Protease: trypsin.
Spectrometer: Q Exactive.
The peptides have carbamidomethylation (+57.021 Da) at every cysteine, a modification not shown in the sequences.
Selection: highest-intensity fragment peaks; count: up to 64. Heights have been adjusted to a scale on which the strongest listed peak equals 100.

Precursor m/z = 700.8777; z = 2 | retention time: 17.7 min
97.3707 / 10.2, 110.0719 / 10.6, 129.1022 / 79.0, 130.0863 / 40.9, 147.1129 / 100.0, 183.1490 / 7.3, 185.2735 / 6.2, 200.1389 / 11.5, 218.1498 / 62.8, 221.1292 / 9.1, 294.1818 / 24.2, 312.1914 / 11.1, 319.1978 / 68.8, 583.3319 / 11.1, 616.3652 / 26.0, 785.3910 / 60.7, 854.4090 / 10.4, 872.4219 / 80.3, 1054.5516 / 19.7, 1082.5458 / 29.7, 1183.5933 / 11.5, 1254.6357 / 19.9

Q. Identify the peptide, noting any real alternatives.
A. RIQGQSDSPLTAK - almost certain

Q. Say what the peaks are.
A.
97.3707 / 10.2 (n/a), 110.0719 / 10.6 (n/a), 129.1022 / 79.0 (y1-H2O), 130.0863 / 40.9 (y1-NH3), 147.1129 / 100.0 (y1), 183.1490 / 7.3 (n/a), 185.2735 / 6.2 (n/a), 200.1389 / 11.5 (y2-H2O), 218.1498 / 62.8 (y2), 221.1292 / 9.1 (n/a), 294.1818 / 24.2 (internal-PLT-H2O), 312.1914 / 11.1 (internal-PLT), 319.1978 / 68.8 (y3), 583.3319 / 11.1 (b5), 616.3652 / 26.0 (y6), 785.3910 / 60.7 (b7), 854.4090 / 10.4 (b8-H2O), 872.4219 / 80.3 (b8), 1054.5516 / 19.7 (n/a), 1082.5458 / 29.7 (n/a), 1183.5933 / 11.5 (n/a), 1254.6357 / 19.9 (b12)

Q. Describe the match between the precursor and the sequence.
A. The computed m/z is 700.8782; the error is therefore -0.8 ppm.

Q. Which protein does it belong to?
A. Probable phosphoglycerate mutase GpmB (gpmB, P0A7A3), residues 19 to 31.

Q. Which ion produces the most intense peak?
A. Identity of m/z 147.1129: y1 - the last residue (K), charge 1+.

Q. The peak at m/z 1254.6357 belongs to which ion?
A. The ion observed at m/z 1254.6357 is b12. It represents the first 12 residues (RIQGQSDSPLTA), charge 1+.